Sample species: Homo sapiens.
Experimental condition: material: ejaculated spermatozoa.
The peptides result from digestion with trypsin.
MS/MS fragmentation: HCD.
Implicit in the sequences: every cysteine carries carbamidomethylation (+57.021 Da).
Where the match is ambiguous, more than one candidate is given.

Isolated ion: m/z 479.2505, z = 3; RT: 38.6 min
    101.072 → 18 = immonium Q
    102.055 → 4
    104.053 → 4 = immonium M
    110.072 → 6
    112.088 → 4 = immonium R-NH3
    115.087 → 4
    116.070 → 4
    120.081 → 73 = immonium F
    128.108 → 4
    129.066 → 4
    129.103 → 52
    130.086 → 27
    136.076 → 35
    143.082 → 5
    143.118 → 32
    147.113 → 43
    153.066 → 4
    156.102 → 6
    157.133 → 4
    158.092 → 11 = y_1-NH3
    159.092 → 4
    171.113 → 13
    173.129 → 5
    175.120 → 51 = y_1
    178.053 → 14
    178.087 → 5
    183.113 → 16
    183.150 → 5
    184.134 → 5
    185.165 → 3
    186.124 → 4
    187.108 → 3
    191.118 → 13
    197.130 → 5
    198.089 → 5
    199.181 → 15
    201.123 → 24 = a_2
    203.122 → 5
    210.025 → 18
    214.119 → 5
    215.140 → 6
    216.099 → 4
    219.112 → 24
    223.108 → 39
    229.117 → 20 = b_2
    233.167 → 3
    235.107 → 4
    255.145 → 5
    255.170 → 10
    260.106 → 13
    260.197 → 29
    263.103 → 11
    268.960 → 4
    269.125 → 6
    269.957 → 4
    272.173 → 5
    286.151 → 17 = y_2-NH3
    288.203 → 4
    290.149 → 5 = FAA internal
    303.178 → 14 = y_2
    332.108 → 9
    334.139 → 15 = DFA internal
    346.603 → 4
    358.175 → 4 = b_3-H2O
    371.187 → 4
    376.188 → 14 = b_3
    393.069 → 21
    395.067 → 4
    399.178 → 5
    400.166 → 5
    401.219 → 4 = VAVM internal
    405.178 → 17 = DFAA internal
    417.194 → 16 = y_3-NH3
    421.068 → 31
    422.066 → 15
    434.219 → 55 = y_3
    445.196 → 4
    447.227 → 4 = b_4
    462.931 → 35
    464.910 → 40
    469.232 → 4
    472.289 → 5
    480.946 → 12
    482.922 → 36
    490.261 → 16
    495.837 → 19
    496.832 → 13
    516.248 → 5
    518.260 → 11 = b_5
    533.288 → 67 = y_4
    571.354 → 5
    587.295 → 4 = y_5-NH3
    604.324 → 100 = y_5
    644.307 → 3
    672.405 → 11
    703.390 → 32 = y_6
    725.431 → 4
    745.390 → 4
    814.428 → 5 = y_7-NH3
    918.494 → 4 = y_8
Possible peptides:
1. LDFAASQVAVMQR	very strong
Modified residues: none
Molecular formula: C62H102N18O19S
Theoretical neutral mass: 1434.7289 Da
Error: +0.5 ppm
Matched intensity: 41%
Protein's organism: Homo sapiens